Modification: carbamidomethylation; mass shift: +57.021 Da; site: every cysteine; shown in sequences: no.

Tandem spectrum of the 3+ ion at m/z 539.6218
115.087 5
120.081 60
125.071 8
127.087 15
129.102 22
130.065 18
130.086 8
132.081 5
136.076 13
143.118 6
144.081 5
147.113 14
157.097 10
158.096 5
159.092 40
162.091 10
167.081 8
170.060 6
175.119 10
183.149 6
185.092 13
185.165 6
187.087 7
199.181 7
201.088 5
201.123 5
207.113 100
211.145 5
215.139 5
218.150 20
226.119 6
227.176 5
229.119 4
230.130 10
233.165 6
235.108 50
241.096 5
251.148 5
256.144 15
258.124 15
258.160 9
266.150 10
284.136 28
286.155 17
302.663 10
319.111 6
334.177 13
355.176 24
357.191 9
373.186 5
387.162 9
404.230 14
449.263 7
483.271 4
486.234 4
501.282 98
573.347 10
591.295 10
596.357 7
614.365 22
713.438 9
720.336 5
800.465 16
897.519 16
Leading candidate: SFVWAEPSVLPWAK - 99%
Modifications: none | Formula: C80H113N17O19 | Calculated monoisotopic mass: 1615.8399 Da | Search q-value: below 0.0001 | From protein: Leukotriene A 4 hydrolase (EmuJ_000972400, A0A068YFE2) | Location: 233-246 | Taxon: Echinococcus multilocularis | Neutral mass: 1615.844 Da
Peak identities:
m/z 120.08: imm(F)
m/z 129.10: y1-18
m/z 130.09: y1-17
m/z 147.11: y1
m/z 157.10: internal PS-28
m/z 159.09: imm(W)
m/z 167.08: internal PS-18
m/z 183.15: internal LP-28
m/z 185.09: internal PS
m/z 201.09: internal AE
m/z 201.12: y2-17
m/z 207.11: a2
m/z 211.15: internal LP
m/z 218.15: y2
m/z 230.13: internal WA-28
m/z 235.11: b2
m/z 251.15: y4(2+)
m/z 258.12: internal WA
m/z 258.16: internal VW-28
m/z 286.16: internal VW
m/z 334.18: b3
m/z 355.18: internal PWA
m/z 357.19: internal VWA
m/z 404.23: y3
m/z 449.26: y8(2+)
m/z 483.27: y4-18
m/z 486.23: internal VWAE
m/z 501.28: y4
m/z 591.30: b5
m/z 614.37: y5
m/z 713.44: y6
m/z 720.34: b6
m/z 800.47: y7
m/z 897.52: y8

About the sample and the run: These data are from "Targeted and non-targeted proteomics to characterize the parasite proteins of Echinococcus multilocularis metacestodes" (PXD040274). Organism(s): Echinococcus multilocularis. Digestion protease: trypsin. Precursor fragmentation: HCD.